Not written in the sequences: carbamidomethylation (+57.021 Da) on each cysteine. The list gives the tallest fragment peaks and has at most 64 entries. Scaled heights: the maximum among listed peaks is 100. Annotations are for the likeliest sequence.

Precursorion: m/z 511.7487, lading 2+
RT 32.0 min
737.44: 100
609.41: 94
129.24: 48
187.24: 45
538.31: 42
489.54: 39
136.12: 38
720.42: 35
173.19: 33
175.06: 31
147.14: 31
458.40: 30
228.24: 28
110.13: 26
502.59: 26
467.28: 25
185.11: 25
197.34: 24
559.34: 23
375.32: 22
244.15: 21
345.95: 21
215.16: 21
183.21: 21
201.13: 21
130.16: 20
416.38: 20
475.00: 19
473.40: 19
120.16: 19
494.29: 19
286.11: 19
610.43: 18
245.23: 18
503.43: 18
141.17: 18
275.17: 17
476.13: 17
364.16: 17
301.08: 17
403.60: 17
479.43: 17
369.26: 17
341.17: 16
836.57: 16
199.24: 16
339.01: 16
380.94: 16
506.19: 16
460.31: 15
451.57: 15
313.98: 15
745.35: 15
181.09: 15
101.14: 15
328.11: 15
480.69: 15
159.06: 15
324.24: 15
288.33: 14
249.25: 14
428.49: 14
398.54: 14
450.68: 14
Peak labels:
Y immonium 136.12
a2+ 159.06
y1+ 175.06
b2+ 187.24
y6++ 369.26
y3+ 375.32
b5-H2O+ 467.28
y4+ 538.31
y5+ 609.41
y5+ isotope 610.43
y6-NH3+ 720.42
y6+ 737.44
y7+ 836.57
Top candidate: ADVQAYAER
Assignment confidence: high, 99%
Mods: none | Formula: C43H67N13O16 | Theoretical neutral mass: 1021.4829 Da | Error: -0.0 ppm | Explained intensity: 33% | Bond coverage: 6 of 8 | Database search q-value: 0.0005 | Protein: Enoyl-CoA hydratase, putative (DR_2510, Q9RRI1) | Protein positions: 189-197 | Organism: Deinococcus radiodurans | Residues whose order the peaks leave open: A1-D2, A7-E8

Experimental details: Digestion: trypsin. Tandem mass spectra were obtained by HCD. Fragment tolerance: 0.5 m/z.